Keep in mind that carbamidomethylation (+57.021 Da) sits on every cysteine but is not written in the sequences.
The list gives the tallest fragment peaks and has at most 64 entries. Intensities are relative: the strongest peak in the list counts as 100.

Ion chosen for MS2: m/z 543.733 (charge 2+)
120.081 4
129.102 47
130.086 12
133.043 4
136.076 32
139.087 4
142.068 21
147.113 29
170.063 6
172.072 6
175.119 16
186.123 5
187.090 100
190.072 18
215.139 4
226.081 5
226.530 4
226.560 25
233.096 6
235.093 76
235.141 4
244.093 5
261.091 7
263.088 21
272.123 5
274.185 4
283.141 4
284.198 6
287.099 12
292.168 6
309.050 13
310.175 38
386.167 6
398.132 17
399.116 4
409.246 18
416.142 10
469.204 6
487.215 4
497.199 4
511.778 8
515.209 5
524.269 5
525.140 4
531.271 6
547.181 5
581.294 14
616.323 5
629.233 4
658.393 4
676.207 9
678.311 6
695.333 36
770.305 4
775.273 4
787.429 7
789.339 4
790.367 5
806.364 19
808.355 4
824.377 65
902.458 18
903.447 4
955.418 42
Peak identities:
129.102  y1-H2O
130.086  y1-NH3
136.076  immonium Y
147.113  y1
172.072  internal-NG
226.081  internal-EN-H2O
233.096  internal-ME-CO
235.093  a2
244.093  internal-EN
261.091  internal-ME
263.088  b2
272.123  internal-GDV
287.099  internal-NGD
292.168  y2-H2O
310.175  y2
386.167  internal-NGDV
409.246  y3
416.142  internal-ENGD
469.204  y8-H2O^2
524.269  y4
581.294  y5
678.311  y6-NH3
695.333  y6
806.364  y7-H2O
824.377  y7
955.418  y8
First choice: MMENGDVYK - firm
Chemical formula: C45H71N11O16S2; Intensity explained: 59%; Bond coverage: 8 of 8; Protein's organism: Fervidobacterium changbaicum; Observed mass: 1085.451 Da; Residues whose order the peaks leave open: none

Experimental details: Sample from Fervidobacterium changbaicum. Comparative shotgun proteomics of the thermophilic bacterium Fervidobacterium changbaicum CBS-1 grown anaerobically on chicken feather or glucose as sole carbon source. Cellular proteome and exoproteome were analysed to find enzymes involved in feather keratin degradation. Experimental condition: strain: CBS-1; genome: CP026721. Proteins were cut into peptides with trypsin. Which instrument? Orbitrap Exploris 480.